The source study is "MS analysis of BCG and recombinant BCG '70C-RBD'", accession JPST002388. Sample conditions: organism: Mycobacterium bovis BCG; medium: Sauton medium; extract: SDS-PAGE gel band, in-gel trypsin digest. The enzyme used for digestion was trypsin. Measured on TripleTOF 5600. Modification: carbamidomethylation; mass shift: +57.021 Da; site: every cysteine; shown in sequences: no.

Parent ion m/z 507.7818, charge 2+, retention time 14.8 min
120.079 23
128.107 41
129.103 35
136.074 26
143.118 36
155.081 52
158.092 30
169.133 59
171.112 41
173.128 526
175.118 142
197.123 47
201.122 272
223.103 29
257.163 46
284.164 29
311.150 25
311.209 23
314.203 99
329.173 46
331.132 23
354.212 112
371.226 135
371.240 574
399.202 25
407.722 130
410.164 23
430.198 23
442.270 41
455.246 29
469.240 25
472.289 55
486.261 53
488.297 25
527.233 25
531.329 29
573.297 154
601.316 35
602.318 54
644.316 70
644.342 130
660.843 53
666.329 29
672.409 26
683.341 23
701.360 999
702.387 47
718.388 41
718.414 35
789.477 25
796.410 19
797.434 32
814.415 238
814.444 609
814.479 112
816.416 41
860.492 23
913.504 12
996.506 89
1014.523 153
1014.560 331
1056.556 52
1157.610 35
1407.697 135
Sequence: TVIGASDPVR
Match confidence: near certain, 99%
Alternative assignments: -
Theoretical neutral mass: 1013.5506 Da | Intensity explained: 70% | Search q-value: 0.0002 | Precursor neutral mass: 1013.549 Da | Order not fixed by the main ion series: P8-V9
Annotation: internal IG-CO = 143.118; y1-NH3+ = 158.092; internal IG = 171.112; a2+ = 173.128; y1+ = 175.118; b2+ = 201.122; y2-NH3+ = 257.163; b3+ = 314.203; y3-NH3+ = 354.212; b4+ = 371.226; y3+ = 371.240; y8++ = 407.722; b5+ = 442.270; y4-NH3+ = 469.240; y4+ = 486.261; y5+ = 573.297; b7+ = 644.316; y6+ = 644.342; y7-H2O+ = 683.341; y7+ = 701.360; y8+ = 814.444; y9+ = 913.504; parent+ = 1014.560